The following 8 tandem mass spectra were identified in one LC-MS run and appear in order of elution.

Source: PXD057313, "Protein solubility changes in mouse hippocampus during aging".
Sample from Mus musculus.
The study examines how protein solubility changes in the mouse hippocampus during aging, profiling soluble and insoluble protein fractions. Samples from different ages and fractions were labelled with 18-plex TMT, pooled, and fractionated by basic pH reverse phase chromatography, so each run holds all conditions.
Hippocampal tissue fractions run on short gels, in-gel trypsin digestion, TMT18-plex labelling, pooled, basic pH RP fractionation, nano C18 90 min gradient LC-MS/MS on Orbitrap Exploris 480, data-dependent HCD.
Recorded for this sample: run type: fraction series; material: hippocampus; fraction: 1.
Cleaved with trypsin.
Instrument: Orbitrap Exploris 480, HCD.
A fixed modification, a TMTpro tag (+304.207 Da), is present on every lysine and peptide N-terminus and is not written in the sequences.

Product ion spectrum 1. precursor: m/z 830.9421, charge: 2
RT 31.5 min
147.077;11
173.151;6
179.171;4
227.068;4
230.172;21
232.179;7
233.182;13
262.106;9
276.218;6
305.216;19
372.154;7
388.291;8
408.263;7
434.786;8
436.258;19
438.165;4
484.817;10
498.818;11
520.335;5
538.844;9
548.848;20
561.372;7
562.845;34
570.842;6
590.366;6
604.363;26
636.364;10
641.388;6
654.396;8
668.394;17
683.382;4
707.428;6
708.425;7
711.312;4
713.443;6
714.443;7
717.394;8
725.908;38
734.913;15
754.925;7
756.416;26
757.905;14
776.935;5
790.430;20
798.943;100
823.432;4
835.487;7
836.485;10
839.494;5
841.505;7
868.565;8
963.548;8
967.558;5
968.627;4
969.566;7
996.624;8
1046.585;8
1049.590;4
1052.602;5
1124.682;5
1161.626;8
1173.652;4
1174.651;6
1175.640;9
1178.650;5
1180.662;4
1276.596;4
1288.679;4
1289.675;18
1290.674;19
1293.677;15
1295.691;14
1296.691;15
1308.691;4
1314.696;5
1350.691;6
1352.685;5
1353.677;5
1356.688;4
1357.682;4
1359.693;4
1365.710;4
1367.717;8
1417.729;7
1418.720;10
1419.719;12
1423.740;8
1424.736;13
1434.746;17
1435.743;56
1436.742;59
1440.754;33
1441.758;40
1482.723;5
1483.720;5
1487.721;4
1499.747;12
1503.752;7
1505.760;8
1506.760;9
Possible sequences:
1. MKQQM[+15.9949]QDQ (confidence 0.90)
Molecular formula: C56[13C]14H119N15[15N]4O22S2
Calculated monoisotopic mass: 1659.8570 Da
Backbone bonds with an ion: 7 of 7
Neutral mass: 1659.870 Da
Assigned peaks: 798.943 -> precursor-CH4SO++; 562.845 -> b4++; 305.216 -> cleaved tag; 436.258 -> b1+; 757.905 -> b7++; 147.077 -> y1+; 636.364 -> b5++; 262.106 -> y2+; 996.624 -> b3+; 1161.626 -> y7-CH4SO+; 868.565 -> b2+; 408.263 -> a1+; 372.154 -> y3-H2O+; 1124.682 -> b4+; 968.627 -> a3+

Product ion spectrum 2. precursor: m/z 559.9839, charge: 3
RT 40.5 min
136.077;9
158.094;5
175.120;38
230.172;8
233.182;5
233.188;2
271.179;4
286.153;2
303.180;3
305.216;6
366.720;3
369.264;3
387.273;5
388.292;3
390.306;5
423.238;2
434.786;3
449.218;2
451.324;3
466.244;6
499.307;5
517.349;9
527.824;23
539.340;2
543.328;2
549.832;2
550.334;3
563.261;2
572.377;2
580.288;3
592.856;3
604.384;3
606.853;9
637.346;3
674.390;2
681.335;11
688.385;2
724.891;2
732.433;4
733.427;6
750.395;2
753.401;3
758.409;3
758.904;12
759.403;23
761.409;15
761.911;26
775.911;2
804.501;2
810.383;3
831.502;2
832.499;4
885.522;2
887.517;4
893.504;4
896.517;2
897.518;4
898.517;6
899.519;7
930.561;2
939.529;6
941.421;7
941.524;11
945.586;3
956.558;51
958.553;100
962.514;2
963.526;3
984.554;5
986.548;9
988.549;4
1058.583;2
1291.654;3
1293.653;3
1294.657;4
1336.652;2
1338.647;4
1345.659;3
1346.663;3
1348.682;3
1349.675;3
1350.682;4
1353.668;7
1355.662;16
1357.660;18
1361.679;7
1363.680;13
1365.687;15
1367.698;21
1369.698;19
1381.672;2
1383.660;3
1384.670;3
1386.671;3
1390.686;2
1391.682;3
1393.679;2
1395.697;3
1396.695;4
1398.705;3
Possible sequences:
1. KMETNYQR (confidence 0.99)
Molecular formula: C60[13C]14H122N16[15N]4O21S
Calculated monoisotopic mass: 1676.9165 Da
Backbone bonds with an ion: 7 of 7
Neutral mass: 1676.930 Da
Assigned peaks: 175.120 -> y1+; 681.335 -> y5+; 136.077 -> Y immonium; 606.853 -> b5++; 941.421 -> y7+; 305.216 -> cleaved tag; 466.244 -> y3+; 158.094 -> y1-NH3+; 499.307 -> b3++; 580.288 -> y4+; 810.383 -> y6+; 434.786 -> b2++; 550.334 -> b4++ iso1; 369.264 -> b1++; 303.180 -> y2+; 549.832 -> b4++; 563.261 -> y4-NH3+; 286.153 -> y2-NH3+; 449.218 -> y3-NH3+; 688.385 -> b6++

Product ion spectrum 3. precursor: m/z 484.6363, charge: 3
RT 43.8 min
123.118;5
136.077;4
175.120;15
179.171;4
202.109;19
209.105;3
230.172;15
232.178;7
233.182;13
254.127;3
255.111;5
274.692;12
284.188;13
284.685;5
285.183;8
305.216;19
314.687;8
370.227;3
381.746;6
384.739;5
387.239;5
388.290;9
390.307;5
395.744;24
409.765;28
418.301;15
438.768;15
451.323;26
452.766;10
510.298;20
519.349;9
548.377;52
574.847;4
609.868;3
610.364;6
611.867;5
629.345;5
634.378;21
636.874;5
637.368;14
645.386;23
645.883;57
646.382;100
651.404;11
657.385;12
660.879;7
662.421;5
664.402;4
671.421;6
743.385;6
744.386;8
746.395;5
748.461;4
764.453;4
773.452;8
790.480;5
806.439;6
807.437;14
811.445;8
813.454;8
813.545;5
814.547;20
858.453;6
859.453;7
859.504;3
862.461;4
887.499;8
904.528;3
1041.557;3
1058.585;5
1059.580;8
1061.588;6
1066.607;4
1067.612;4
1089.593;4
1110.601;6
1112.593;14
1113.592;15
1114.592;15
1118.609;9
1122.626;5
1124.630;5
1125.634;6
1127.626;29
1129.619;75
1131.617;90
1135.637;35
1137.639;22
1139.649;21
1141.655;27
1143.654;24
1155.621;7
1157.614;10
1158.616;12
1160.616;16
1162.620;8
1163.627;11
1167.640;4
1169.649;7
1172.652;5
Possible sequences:
1. LTDRNPK (confidence 0.99)
Molecular formula: C51[13C]14H112N14[15N]4O18
Calculated monoisotopic mass: 1450.8753 Da
Backbone bonds with an ion: 6 of 6
Neutral mass: 1450.887 Da
Assigned peaks: 548.377 -> y2+; 409.765 -> y4++; 451.323 -> y1+; 395.744 -> b4++; 634.378 -> b3+; 305.216 -> cleaved tag; 418.301 -> b1+; 274.692 -> y2++; 452.766 -> b5++; 519.349 -> b2+; 887.499 -> b5-NH3+; 773.452 -> b4-NH3+; 662.421 -> y3+; 790.480 -> b4+; 390.307 -> a1+; 904.528 -> b5+

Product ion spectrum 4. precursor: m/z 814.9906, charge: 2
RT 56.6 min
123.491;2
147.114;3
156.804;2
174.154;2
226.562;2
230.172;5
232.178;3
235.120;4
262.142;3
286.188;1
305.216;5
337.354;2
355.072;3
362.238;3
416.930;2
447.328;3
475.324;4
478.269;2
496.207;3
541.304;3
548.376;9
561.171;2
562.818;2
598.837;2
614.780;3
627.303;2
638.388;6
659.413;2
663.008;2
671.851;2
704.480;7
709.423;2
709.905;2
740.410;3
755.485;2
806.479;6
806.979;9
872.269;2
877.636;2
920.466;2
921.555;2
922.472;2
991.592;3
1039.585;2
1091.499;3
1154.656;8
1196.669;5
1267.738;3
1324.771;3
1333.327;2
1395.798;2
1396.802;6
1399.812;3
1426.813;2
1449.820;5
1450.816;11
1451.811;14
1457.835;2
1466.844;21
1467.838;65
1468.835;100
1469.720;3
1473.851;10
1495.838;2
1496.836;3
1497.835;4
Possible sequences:
1. GIYASERPK (confidence 0.90)
Molecular formula: C61[13C]14H123N15[15N]4O20
Calculated monoisotopic mass: 1627.9543 Da
Backbone bonds with an ion: 6 of 8
Neutral mass: 1627.967 Da
Assigned peaks: 806.979 -> precursor-NH3++ iso1; 548.376 -> y2+; 1154.656 -> y7+; 704.480 -> y3+; 806.479 -> precursor-NH3++; 638.388 -> b3+; 305.216 -> cleaved tag; 475.324 -> b2+; 991.592 -> y6+; 362.238 -> b1+; 1267.738 -> y8+; 447.328 -> a2+; 541.304 -> b7++; 709.423 -> b4+

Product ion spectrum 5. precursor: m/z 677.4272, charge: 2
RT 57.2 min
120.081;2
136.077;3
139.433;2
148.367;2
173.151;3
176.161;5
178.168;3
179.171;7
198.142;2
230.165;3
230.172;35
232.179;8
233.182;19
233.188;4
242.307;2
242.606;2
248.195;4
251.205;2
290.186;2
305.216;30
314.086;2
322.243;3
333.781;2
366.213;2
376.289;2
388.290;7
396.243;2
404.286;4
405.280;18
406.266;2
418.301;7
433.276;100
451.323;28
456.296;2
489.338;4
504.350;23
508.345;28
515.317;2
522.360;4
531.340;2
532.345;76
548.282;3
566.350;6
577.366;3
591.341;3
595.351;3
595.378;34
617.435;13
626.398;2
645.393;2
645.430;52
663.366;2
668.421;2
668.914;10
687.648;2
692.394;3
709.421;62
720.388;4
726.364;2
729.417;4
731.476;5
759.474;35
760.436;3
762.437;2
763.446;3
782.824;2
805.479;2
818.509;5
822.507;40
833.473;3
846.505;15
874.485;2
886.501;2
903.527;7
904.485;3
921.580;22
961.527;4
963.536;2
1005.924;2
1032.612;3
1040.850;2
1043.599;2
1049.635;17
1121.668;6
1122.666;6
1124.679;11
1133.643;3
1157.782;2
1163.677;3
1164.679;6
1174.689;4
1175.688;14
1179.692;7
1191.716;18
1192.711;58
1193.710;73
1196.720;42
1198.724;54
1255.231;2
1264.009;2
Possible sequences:
1. QVINSGK (confidence 0.99)
Molecular formula: C47[13C]14H106N12[15N]4O17
Calculated monoisotopic mass: 1352.8273 Da
Backbone bonds with an ion: 6 of 6
Neutral mass: 1352.840 Da
Assigned peaks: 433.276 -> b1+; 532.345 -> b2+; 709.421 -> y4+; 645.430 -> b3+; 822.507 -> y5+; 759.474 -> b4+; 595.378 -> y3+; 305.216 -> cleaved tag; 451.323 -> y1+; 508.345 -> y2+; 504.350 -> a2+; 921.580 -> y6+; 405.280 -> a1+; 846.505 -> b5+; 617.435 -> a3+; 668.914 -> precursor-NH3++; 903.527 -> b6+; 731.476 -> a4+; 818.509 -> a5+; 577.366 -> y3-H2O+; 692.394 -> y4-NH3+; 886.501 -> b6-NH3+; 668.421 -> precursor-H2O++; 805.479 -> y5-NH3+; 515.317 -> b2-NH3+

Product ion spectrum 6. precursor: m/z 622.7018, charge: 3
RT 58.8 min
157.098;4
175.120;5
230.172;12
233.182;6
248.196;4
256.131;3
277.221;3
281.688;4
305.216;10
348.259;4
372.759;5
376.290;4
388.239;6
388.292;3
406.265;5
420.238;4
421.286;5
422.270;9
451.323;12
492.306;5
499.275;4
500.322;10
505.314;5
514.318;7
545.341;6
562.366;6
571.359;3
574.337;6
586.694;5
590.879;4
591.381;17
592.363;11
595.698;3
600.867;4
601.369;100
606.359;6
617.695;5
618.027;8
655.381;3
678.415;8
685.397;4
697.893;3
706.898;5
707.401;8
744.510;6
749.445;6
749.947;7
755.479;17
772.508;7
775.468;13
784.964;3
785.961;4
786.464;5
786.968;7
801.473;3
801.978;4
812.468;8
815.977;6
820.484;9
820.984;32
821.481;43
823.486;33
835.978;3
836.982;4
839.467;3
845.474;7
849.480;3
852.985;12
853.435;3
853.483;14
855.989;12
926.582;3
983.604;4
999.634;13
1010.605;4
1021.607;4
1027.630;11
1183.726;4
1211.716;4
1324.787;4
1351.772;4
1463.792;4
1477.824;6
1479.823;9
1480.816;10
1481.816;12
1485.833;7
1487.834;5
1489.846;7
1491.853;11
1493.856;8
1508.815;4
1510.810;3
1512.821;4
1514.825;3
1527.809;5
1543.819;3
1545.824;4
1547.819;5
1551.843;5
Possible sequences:
1. TRPLPGTPSGM[+15.9949]K (confidence 0.90)
Molecular formula: C69[13C]14H142N18[15N]4O23S
Calculated monoisotopic mass: 1865.0690 Da
Backbone bonds with an ion: 8 of 11
Neutral mass: 1865.084 Da
Assigned peaks: 601.369 -> precursor-CH4SO+++; 591.381 -> y3-CH4SO+; 755.479 -> b4-NH3+; 999.634 -> a7+; 775.468 -> y5-CH4SO+; 451.323 -> y1+; 1027.630 -> b7+; 305.216 -> cleaved tag; 678.415 -> y4-CH4SO+; 514.318 -> b7++; 772.508 -> b4+; 388.239 -> y5-CH4SO++; 562.366 -> b2+; 606.359 -> b9++; 744.510 -> a4+; 545.341 -> b2-NH3+; 505.314 -> b7-H2O++; 406.265 -> b1+; 1183.726 -> a9+; 1211.716 -> b9+; 420.238 -> y5++; 1010.605 -> b7-NH3+; 281.688 -> b2++; 1351.772 -> b11-CH4SO+; 499.275 -> y7++; 655.381 -> y3+; 926.582 -> b6+; 839.467 -> y5+

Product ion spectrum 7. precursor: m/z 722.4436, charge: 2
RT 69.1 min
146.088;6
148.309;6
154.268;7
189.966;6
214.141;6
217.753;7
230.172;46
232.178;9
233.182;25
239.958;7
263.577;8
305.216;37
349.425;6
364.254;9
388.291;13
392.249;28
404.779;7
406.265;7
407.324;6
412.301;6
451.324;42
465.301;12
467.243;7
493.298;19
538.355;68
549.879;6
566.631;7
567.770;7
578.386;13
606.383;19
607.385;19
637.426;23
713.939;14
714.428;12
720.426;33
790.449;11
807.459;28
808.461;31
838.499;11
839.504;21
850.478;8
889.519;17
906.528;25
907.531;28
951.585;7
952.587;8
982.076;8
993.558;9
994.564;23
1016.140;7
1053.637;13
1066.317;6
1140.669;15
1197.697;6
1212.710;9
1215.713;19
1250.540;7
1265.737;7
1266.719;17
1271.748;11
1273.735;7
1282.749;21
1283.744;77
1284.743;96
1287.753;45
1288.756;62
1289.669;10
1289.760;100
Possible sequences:
1. STLNSVSK (confidence 0.99)
Molecular formula: C50[13C]14H112N12[15N]4O20
Calculated monoisotopic mass: 1442.8590 Da
Backbone bonds with an ion: 7 of 7
Neutral mass: 1442.873 Da
Assigned peaks: 538.355 -> y2+; 451.324 -> y1+; 305.216 -> cleaved tag; 720.426 -> b4+; 907.531 -> b6+ iso1; 807.459 -> b5+; 392.249 -> b1+; 906.528 -> b6+; 637.426 -> y3+; 606.383 -> b3+; 493.298 -> b2+; 578.386 -> a3+; 465.301 -> a2+; 838.499 -> y5+; 364.254 -> a1+; 993.558 -> b7+; 952.587 -> y6+ iso1; 951.585 -> y6+

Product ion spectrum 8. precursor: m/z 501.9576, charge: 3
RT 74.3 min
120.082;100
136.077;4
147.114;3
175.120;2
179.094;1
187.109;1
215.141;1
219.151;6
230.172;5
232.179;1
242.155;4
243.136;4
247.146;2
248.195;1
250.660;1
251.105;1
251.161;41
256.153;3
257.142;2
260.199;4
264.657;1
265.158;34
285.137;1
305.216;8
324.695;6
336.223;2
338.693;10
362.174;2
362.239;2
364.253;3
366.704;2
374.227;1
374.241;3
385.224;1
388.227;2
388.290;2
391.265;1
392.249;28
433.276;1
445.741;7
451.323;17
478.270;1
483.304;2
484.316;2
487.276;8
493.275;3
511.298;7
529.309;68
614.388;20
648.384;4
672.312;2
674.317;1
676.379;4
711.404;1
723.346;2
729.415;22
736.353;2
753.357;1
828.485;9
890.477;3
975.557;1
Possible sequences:
1. SHFVDYK (confidence 0.99)
Molecular formula: C58[13C]14H108N12[15N]4O18
Calculated monoisotopic mass: 1502.8379 Da
Backbone bonds with an ion: 6 of 6
Neutral mass: 1502.851 Da
Assigned peaks: 120.082 -> F immonium; 529.309 -> b2+; 265.158 -> b2++; 392.249 -> b1+; 729.415 -> y3+; 614.388 -> y2+; 451.323 -> y1+; 338.693 -> b3++; 828.485 -> y4+; 305.216 -> cleaved tag; 511.298 -> b2-H2O+; 445.741 -> b5++; 219.151 -> internal FV-CO; 136.077 -> Y immonium; 648.384 -> a3+; 676.379 -> b3+; 256.153 -> b2-H2O++; 364.253 -> a1+; 890.477 -> b5+; 362.174 -> internal FVD; 257.142 -> internal HF-CO; 247.146 -> internal FV; 388.227 -> b4++; 975.557 -> y5+; 285.137 -> internal HF; 711.404 -> y3-H2O+